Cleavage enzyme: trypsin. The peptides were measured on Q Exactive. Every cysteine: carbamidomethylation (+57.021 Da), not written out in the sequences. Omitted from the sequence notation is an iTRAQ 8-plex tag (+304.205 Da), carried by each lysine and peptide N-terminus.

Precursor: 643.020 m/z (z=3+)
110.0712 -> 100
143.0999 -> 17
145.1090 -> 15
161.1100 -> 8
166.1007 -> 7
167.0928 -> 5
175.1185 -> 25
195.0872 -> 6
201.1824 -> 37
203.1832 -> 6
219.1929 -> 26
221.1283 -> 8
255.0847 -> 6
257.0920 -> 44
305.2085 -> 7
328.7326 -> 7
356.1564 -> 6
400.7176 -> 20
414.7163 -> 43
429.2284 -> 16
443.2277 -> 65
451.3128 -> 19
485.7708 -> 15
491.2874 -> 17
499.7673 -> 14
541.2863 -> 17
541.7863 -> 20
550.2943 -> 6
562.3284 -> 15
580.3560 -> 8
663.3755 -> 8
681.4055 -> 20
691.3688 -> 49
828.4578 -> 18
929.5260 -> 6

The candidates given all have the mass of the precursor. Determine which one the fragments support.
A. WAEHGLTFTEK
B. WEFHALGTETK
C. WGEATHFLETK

Choice A, WAEHGLTFTEK. b and y ions matched to peaks: 11 for A, 3 for B and 3 for C.

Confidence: firm
Assignments: immonium H 110.07, internal HG-CO 167.09, internal HG 195.09, intact tag 305.21, b4²⁺ 414.72, b5²⁺ 443.23, y1 451.31, b1 491.29, b6²⁺ 499.77, b7-H2O²⁺ 541.29, b7-H2O²⁺ iso1 541.79, b7²⁺ 550.29, b2 562.33, y2 580.36, a3 663.38, y3 681.41, b3 691.37, y5 929.53